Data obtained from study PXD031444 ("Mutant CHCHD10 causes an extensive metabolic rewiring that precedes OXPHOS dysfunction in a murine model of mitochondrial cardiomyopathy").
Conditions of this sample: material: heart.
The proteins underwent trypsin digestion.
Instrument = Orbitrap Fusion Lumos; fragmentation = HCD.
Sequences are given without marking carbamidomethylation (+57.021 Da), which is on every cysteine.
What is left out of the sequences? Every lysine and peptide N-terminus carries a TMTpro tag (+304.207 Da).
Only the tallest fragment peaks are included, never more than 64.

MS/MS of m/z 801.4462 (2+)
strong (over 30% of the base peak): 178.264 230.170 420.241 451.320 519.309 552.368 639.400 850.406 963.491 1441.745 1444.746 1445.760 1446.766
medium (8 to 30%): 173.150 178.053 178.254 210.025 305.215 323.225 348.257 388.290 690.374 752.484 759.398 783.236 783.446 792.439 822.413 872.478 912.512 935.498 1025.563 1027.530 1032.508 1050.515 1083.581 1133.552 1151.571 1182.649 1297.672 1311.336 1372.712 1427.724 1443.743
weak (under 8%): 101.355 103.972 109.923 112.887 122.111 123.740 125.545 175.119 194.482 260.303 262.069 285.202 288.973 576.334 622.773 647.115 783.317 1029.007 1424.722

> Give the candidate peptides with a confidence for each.
DVGNCISTK (prob. 99%)

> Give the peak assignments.
cleaved tag at 305.215 | b1+ at 420.241 | y1+ at 451.320 | b2+ at 519.309 | y2+ at 552.368 | b3+ at 576.334 | y3+ at 639.400 | b4+ at 690.374 | y4+ at 752.484 | prec-H2O++ at 792.439 | a5+ at 822.413 | b5+ at 850.406 | y5+ at 912.512 | a6+ at 935.498 | b6+ at 963.491 | b7-H2O+ at 1032.508 | b7+ at 1050.515 | y7+ at 1083.581 | b8-H2O+ at 1133.552 | b8+ at 1151.571 | y8+ at 1182.649

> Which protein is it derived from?
Protein 4.2 (Epb42, P49222), residues 413 to 421.

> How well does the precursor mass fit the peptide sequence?
m/z (calc) = 801.4443; error = +2.4 ppm.

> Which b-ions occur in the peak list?
b1, b2, b3, b4, b5, b6, b7 and b8.

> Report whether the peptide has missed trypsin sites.
Zero.